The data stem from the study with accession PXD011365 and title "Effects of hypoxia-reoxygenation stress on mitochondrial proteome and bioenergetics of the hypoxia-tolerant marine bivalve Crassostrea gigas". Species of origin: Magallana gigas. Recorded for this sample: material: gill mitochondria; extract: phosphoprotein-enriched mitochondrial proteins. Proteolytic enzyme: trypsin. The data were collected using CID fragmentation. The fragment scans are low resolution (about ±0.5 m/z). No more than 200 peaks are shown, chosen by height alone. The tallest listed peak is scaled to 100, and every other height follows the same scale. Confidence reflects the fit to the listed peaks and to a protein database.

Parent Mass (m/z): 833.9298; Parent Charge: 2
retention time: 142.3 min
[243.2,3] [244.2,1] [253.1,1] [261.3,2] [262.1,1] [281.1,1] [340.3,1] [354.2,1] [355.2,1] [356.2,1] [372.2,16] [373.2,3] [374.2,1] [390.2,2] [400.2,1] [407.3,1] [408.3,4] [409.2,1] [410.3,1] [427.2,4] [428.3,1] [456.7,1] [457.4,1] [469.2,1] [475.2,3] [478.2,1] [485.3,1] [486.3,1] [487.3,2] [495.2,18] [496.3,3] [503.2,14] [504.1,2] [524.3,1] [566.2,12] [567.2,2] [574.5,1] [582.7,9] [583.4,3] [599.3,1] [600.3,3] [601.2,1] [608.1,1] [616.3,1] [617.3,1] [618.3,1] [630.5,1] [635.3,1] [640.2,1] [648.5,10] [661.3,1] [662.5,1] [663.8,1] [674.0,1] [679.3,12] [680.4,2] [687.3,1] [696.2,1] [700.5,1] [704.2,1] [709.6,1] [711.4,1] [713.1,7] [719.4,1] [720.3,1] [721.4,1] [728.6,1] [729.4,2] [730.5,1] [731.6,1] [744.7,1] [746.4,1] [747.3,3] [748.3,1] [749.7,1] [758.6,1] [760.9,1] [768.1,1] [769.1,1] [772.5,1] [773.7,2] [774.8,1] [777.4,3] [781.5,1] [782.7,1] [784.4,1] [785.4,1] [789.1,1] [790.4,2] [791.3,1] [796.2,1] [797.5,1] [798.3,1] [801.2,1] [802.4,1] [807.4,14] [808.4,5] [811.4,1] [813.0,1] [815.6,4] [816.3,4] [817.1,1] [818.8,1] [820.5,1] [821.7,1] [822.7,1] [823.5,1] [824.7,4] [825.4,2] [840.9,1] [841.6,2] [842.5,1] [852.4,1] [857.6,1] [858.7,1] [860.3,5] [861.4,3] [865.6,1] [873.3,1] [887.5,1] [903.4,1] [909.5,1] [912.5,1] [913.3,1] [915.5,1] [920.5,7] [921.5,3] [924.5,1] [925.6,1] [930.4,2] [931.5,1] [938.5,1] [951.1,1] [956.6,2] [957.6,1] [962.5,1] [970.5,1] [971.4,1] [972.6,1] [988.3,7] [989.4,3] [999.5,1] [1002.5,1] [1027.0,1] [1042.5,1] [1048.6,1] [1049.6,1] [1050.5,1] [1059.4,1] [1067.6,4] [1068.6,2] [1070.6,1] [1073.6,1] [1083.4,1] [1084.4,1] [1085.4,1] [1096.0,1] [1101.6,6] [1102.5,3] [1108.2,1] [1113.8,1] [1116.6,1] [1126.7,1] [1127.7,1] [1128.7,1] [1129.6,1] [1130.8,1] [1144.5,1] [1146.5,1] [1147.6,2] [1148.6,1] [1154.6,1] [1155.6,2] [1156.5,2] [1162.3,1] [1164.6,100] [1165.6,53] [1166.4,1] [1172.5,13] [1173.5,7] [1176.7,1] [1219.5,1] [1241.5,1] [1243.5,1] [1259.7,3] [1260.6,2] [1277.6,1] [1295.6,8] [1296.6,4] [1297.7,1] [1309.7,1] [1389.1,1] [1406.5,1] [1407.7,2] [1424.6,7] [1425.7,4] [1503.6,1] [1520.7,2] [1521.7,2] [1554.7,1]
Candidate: LEEMPFLQIASFNK
ID confidence: 0.99
Modified residues: none
Formula: C77H119N17O22S
Calculated monoisotopic mass: 1665.8436 Da
Observed mass: 1665.845 Da
Order not shown by the fragments: F12-N13
Peaks accounted for:
372.2  b3
373.2  b3 isotope
408.3  y3
409.2  y3 isotope
475.2  a4
495.2  y4
496.3  y4 isotope
503.2  b4
504.1  b4 isotope
566.2  y5
567.2  y5 isotope
582.7  y10^2+
600.3  b5
601.2  b5 isotope
648.5  y11^2+
679.3  y6
680.4  y6 isotope
713.1  y12^2+
729.4  b6-H2O
730.5  b6-H2O isotope
747.3  b6
748.3  b6 isotope
777.4  y13^2+
790.4  y7-NH3
791.3  y7-NH3 isotope
807.4  y7
808.4  y7 isotope
860.3  b7
861.4  b7 isotope
920.5  y8
921.5  y8 isotope
988.3  b8
989.4  b8 isotope
1067.6  y9
1068.6  y9 isotope
1101.6  b9
1102.5  b9 isotope
1147.6  y10-NH3
1148.6  y10-NH3 isotope
1164.6  y10
1165.6  y10 isotope
1172.5  b10
1173.5  b10 isotope
1259.7  b11
1260.6  b11 isotope
1295.6  y11
1296.6  y11 isotope
1424.6  y12
1425.7  y12 isotope
1520.7  b13
1521.7  b13 isotope